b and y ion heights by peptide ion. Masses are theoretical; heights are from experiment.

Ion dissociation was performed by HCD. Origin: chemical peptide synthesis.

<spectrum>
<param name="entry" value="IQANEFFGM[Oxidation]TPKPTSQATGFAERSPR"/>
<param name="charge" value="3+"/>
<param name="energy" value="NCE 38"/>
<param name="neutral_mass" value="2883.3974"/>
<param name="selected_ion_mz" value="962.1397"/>
<masses>175.119 242.150 258.156 272.172 313.187 359.204 427.230 460.241 515.305 556.273 704.352 715.385 752.879 816.926 865.453 915.977 919.474 1018.005 1020.522 1091.539 1091.559 1306.650 1504.750</masses>
<heights>18 74 4 23 20 17 5 4 14 6 4 5 78 7 100 22 5 10 8 10 10 5 13</heights>
<assignment>"y1" "b2" "y4²⁺" "y2" "b3" "y3" "b4" "y8²⁺" "y4" "b5" "y13²⁺" "y6" "y14²⁺" "y15²⁺" "y16²⁺" "y17²⁺" "y8" "y19²⁺" "y9" "y20²⁺" "y10" "y12" "y14"</assignment>
</spectrum>

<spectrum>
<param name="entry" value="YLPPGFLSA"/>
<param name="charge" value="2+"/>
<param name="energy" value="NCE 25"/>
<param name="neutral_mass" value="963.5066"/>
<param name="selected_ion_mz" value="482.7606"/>
<masses>177.087 277.155 675.350 688.366 788.434 875.466</masses>
<heights>100 35 70 79 53 12</heights>
<assignment>"y2" "b2" "b6" "y7" "b7" "b8"</assignment>
</spectrum>

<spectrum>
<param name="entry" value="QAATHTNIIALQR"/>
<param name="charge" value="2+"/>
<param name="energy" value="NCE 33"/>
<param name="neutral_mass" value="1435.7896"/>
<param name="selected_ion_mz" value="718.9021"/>
<masses>175.119 200.103 271.140 303.178 416.262 419.214 487.299 533.312 600.383 619.354 654.873 713.467 827.510 928.557 1065.616 1166.664 1237.701</masses>
<heights>44 16 14 13 10 3 32 28 37 11 5 24 59 100 42 24 20</heights>
<assignment>"y1" "b2" "b3" "y2" "y3" "b8²⁺" "y4" "y9²⁺" "y5" "y11²⁺" "y12²⁺" "y6" "y7" "y8" "y9" "y10" "y11"</assignment>
</spectrum>

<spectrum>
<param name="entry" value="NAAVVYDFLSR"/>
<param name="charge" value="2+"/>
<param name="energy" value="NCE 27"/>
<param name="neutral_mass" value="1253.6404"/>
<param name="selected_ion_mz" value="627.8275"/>
<masses>175.119 186.087 257.124 262.151 356.193 375.235 400.701 450.235 455.261 499.769 522.303 535.287 618.325 637.330 800.394 899.462 998.531 1069.568 1140.605</masses>
<heights>2 43 67 4 35 2 1 2 6 1 12 1 1 13 58 100 57 38 1</heights>
<assignment>"y1" "b2" "b3" "y2" "b4" "y3" "y6²⁺" "y7²⁺" "b5" "y8²⁺" "y4" "y9²⁺" "b6" "y5" "y6" "y7" "y8" "y9" "y10"</assignment>
</spectrum>

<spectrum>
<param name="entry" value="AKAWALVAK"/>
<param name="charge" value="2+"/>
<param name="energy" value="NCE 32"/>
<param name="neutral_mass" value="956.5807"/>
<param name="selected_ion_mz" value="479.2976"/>
<masses>147.113 200.139 218.150 271.176 317.218 321.192 430.302 443.779 457.256 501.340 528.293 641.377 687.419 740.445 758.456 811.482 886.551</masses>
<heights>17 39 25 10 19 1 13 20 3 21 3 7 39 6 100 1 2</heights>
<assignment>"y1" "b2" "y2" "b3" "y3" "b6²⁺" "y4" "y8²⁺" "b4" "y5" "b5" "b6" "y6" "b7" "y7" "b8" "y8"</assignment>
</spectrum>

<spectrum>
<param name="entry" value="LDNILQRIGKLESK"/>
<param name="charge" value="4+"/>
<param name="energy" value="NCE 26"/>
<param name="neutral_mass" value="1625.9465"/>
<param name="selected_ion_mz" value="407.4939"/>
<masses>147.113 202.127 229.118 234.145 238.639 302.687 310.863 331.198 343.161 353.549 363.187 387.740 391.243 427.248 428.938 456.245 465.277 465.790 466.952 476.271 494.288 505.295 512.301 529.819 576.348 586.362 604.366 642.904 661.388 699.925 774.472 853.489</masses>
<heights>3 1 17 19 2 1 1 1 12 3 3 1 16 1 11 3 1 7 25 5 4 68 1 34 1 100 1 28 3 1 1 1</heights>
<assignment>"y1" "y5³⁺" "b2" "y2" "y4²⁺" "y5²⁺" "y8³⁺" "y6²⁺" "b3" "y9³⁺" "y3" "y7²⁺" "y10³⁺" "b7²⁺" "y11³⁺" "b4" "b12³⁺" "y8²⁺" "y12³⁺" "y4" "b13³⁺" "y13³⁺" "b9²⁺" "y9²⁺" "b10²⁺" "y10²⁺" "y5" "y11²⁺" "y6" "y12²⁺" "y7" "b7"</assignment>
</spectrum>

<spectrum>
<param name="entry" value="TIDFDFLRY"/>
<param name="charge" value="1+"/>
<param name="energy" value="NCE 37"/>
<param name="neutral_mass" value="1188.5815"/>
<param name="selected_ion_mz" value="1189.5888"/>
<masses>215.139 330.166 338.182 451.266 477.234 592.261 598.335 713.362 739.330 860.430 975.457 1008.515</masses>
<heights>33 45 13 9 7 24 100 6 4 56 3 5</heights>
<assignment>"b2" "b3" "y2" "y3" "b4" "b5" "y4" "y5" "b6" "y6" "y7" "b8"</assignment>
</spectrum>

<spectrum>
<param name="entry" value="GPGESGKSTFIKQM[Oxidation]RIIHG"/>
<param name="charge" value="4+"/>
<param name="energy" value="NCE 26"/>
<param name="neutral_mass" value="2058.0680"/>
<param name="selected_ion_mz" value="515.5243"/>
<masses>155.081 212.103 213.098 341.146 420.241 435.734 453.924 482.934 499.782 544.640 556.324 573.651 595.314 616.333 616.665 629.858 635.672 668.023 680.382 723.898</masses>
<heights>16 4 5 6 4 2 2 3 45 6 5 30 3 5 10 5 100 3 3 10</heights>
<assignment>"b2" "b3" "y2" "b4" "y10³⁺" "y7²⁺" "y11³⁺" "y12³⁺" "y8²⁺" "y14³⁺" "y9²⁺" "y15³⁺" "b12²⁺" "b17³⁺" "y16³⁺" "y10²⁺" "y17³⁺" "y18³⁺" "y11²⁺" "y12²⁺"</assignment>
</spectrum>

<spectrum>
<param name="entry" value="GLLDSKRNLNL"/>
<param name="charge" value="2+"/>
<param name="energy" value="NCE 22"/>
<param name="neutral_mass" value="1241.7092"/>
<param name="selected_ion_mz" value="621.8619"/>
<masses>171.113 246.145 284.197 399.224 422.754 480.267 486.256 499.293 536.809 556.315 614.351 629.373 757.468 770.452 844.500 959.527 997.579 1072.611</masses>
<heights>20 24 14 26 30 34 12 34 93 100 13 20 12 11 34 37 31 12</heights>
<assignment>"b2" "y2" "b3" "b4" "y7²⁺" "y8²⁺" "b5" "b9²⁺" "y9²⁺" "b10²⁺" "b6" "y5" "y6" "b7" "y7" "y8" "b9" "y9"</assignment>
</spectrum>

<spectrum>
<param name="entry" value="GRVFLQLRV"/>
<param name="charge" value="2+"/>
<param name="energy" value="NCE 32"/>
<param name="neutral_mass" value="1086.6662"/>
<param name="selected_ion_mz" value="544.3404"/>
<masses>118.086 214.130 274.187 287.179 313.198 351.208 387.271 407.750 437.779 460.267 485.801 515.330 515.830 573.351 628.414 701.409 775.482 814.493 874.551</masses>
<heights>9 34 11 5 10 12 12 4 4 16 67 45 8 48 54 73 100 38 83</heights>
<assignment>"y1" "b2" "y2" "b5²⁺" "b3" "b6²⁺" "y3" "b7²⁺" "y7²⁺" "b4" "b8²⁺" "y4" "y8²⁺" "b5" "y5" "b6" "y6" "b7" "y7"</assignment>
</spectrum>

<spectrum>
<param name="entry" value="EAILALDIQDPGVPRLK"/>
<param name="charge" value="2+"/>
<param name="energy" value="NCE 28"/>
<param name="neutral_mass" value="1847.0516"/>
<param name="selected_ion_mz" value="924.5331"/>
<masses>147.113 201.087 260.197 314.171 416.298 427.255 498.292 513.351 611.376 619.349 669.441 675.891 711.409 726.403 766.493 767.951 824.493 839.487 860.012 881.520 967.546 1009.579 1082.573 1122.663 1236.647 1237.690 1335.715 1350.774 1421.811 1534.895</masses>
<heights>1 8 1 19 1 9 22 35 8 1 1 3 6 18 100 11 4 9 1 10 3 14 16 14 1 20 3 15 13 4</heights>
<assignment>"y1" "b2" "y2" "b3" "y3" "b4" "b5" "y4" "b6" "y11²⁺" "y6" "y12²⁺" "y13²⁺" "b7" "y7" "y14²⁺" "y15²⁺" "b8" "y16²⁺" "y8" "b9" "y9" "b10" "y10" "b12" "y11" "b13" "y12" "y13" "y14"</assignment>
</spectrum>